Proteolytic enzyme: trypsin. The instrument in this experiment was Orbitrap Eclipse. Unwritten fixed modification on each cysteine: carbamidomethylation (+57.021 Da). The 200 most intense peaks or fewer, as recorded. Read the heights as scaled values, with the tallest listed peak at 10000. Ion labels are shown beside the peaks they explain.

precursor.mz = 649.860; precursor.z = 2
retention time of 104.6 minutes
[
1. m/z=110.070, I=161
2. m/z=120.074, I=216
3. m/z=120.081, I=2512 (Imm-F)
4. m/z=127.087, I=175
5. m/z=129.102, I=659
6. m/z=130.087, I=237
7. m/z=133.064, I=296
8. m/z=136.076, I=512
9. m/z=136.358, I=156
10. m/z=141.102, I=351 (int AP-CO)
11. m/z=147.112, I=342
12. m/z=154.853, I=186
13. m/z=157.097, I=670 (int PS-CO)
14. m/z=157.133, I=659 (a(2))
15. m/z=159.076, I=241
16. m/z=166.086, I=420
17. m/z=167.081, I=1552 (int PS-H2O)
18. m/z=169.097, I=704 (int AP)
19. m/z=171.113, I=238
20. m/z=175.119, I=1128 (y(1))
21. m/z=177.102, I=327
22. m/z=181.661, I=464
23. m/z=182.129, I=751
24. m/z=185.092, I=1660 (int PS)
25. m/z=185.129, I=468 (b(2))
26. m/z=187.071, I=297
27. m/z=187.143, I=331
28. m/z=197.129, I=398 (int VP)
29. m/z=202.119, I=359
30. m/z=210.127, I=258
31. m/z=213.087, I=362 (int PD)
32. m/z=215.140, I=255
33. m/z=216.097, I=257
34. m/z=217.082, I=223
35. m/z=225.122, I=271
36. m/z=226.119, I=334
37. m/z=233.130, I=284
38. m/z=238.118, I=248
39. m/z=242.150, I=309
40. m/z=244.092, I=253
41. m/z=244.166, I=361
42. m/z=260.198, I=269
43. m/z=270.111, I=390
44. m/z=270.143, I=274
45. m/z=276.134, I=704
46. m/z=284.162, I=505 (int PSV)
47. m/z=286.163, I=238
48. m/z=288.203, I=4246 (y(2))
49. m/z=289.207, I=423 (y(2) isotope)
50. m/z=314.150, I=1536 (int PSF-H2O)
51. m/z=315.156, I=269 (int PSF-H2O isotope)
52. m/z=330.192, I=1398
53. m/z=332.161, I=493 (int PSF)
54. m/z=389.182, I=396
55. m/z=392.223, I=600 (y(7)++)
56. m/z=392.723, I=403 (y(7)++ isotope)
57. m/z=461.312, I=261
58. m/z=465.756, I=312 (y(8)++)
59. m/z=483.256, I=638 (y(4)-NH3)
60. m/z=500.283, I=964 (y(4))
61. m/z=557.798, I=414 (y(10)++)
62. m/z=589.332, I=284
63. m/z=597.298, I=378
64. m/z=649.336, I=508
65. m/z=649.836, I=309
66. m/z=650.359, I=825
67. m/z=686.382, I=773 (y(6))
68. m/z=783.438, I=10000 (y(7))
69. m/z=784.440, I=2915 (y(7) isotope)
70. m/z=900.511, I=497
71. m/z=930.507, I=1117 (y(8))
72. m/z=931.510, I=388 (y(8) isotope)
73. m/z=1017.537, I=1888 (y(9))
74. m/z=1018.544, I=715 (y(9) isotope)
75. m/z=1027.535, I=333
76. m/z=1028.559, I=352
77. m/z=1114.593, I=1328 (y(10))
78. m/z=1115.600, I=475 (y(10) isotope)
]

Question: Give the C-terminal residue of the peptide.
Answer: Arginine, i.e. R.

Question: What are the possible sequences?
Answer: IAPSFPSVPDLR
Probability: 99%

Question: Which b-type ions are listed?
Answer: b2.

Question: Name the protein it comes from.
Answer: Aspartate aminotransferase (Rv3722c, O69689), residues 393 to 404.

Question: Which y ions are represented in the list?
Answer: y1, y2, y4, y6, y7, y8, y9 and y10.

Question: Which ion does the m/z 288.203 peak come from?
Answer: Assignment for m/z 288.203: y(2), i.e. the last 2 residues (LR), charge 1+.